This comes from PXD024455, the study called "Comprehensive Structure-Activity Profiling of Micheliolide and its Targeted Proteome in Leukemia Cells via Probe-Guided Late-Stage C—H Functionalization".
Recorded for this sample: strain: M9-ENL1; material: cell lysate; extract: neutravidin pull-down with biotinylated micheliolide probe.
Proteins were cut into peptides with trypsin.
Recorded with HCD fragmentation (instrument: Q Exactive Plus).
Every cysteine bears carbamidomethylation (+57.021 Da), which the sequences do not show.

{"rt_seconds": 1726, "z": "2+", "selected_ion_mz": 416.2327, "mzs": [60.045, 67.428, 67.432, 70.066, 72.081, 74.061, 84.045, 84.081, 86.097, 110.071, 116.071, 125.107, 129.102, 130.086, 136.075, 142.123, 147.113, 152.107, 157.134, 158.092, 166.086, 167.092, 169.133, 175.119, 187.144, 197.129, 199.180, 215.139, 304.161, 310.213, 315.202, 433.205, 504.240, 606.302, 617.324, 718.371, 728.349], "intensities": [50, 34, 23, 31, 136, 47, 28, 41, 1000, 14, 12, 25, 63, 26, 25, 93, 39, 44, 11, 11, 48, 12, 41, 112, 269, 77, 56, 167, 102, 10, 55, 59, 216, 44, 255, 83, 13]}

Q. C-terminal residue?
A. Arginine (R).

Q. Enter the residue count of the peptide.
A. The peptide is 7 residues long.

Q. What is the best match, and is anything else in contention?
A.
1. LTIAEER (confidence 98%)

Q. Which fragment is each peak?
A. 86.097 = L/I immonium | 187.144 = a2 | 617.324 = y5 | 504.240 = y4 | 215.139 = b2 | 175.119 = y1 | 304.161 = y2 | 718.371 = y6 | 197.129 = b2-H2O | 433.205 = y3 | 74.061 = T immonium | 84.045 = E-H2O immonium | 158.092 = y1-NH3 | 310.213 = b3-H2O

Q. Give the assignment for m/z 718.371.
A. m/z 718.371, ion y6, the last 6 residues (TIAEER), charge 1+.

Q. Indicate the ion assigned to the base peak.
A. m/z 86.097 is identified as L/I immonium, representing the immonium ion of leucine or isoleucine.